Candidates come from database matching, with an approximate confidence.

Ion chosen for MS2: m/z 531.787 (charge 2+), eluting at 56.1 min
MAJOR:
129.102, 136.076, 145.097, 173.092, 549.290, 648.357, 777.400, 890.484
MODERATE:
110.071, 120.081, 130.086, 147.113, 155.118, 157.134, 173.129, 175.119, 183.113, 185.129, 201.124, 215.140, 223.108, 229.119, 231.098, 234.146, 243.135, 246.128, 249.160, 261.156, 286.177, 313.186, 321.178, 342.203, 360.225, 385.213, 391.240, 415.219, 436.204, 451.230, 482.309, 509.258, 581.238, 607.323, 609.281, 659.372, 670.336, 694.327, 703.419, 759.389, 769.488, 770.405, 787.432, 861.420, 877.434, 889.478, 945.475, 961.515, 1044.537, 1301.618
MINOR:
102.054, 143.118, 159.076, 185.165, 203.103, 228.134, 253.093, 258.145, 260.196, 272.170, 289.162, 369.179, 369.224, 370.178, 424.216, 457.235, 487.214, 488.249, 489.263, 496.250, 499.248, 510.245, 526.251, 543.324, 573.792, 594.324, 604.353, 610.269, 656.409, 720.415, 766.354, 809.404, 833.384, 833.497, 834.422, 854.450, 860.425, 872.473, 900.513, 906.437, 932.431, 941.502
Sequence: TAIEVLDSSK - 99%
Explained intensity: 57%
Order not shown by the fragments: none
Peak annotations: y7 (777.400), y8 (890.484), y6 (648.357), a2 (145.097), b2 (173.092), y5 (549.290), y1-H2O (129.102), internal-IE (243.135), y4 (436.204), internal-EV-CO (201.124), y3 (321.178), y7-H2O (759.389), y1 (147.113), internal-IE-CO (215.140), y9 (961.515), internal-EV (229.119), y1-NH3 (130.086), b3 (286.177), internal-IEV (342.203), internal-AI-CO (157.134), y2 (234.146), b4 (415.219), internal-AI (185.129), imm. E (102.054), y8-H2O (872.473)
Apparently also in the isolation window: YLQGIEVNK (2+, m/z 532.29): y2 (261.156), y3 (360.225), y6 (659.372), y7 (787.432), y8 (900.513)

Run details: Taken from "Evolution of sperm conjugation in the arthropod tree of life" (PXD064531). The study traces how sperm conjugation evolved across arthropods and uses comparative proteomics of spermatostyles (sperm conjugate structures) from true bugs to test for molecular convergence with beetles. Spermatostyles pooled from several males were prepared in two replicate samples per species, each split into four gel slices. Sample conditions: organism: Cuerna striata; material: spermatostyles (pooled from several males); extract: SDS-PAGE gel slice, in-gel tryptic digest; fraction: gel slice 2. Proteolysis: trypsin. The spectra were recorded on Orbitrap Fusion Lumos.